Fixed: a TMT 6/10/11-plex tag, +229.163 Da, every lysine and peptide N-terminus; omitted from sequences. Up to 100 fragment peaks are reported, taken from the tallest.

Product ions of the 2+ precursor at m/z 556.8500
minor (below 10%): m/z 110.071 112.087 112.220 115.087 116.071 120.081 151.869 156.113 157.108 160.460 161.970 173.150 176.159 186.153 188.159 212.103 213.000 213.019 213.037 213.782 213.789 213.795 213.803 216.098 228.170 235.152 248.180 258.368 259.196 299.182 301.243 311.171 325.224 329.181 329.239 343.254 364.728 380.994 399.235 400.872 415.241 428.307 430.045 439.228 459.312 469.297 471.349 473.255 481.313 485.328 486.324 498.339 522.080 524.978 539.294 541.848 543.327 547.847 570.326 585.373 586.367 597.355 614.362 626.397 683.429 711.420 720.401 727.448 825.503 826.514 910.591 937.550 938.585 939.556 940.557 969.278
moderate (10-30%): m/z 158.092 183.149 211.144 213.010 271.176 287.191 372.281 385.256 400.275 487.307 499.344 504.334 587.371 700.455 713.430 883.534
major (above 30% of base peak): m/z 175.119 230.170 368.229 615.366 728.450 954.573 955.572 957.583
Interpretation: GISQLPLR
Conf.: 99%
Chemical formula: C47[13C]4H90N13[15N]O13
Precursor error: -5.6 ppm
Share of listed intensity explained: 61%
Neutral mass: 1111.685 Da
Order not shown by the fragments: none
Fragment assignments:
  175.119 y1
  385.256 y3
  498.339 y4
  626.397 y5
  713.430 y6
  826.514 y7
  287.191 b1
  400.275 b2
  487.307 b3
  615.366 b4
  728.450 b5
  825.503 b6
  938.585 b7
  157.108 y1-H2O
  158.092 y1-NH3
  271.176 y2-NH3
  368.229 y3-NH3
  481.313 y4-NH3
  469.297 b3-H2O
  597.355 b4-H2O
  711.420 b5-NH3
  259.196 a1
  372.281 a2
  459.312 a3
  587.371 a4
  700.455 a5
  910.591 a7
  547.847 precursor-H2O++
  183.149 internal LP-CO
  211.144 internal LP
  216.098 internal SQ
  311.171 internal ISQ-H2O
  329.181 internal ISQ
  112.087 imm R-NH3
  230.170 cleaved tag

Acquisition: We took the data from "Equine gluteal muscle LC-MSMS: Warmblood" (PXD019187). Species: Equus caballus. The sample: strain: Warmblood; material: gluteus medius muscle; mixed groups: myofibrillar myopathy and control horses in one TMT10 set; extract: RIPA buffer protein extract, tryptic peptides. Enzymatic digestion was performed using trypsin. For these measurements the instrument was Q Exactive HF.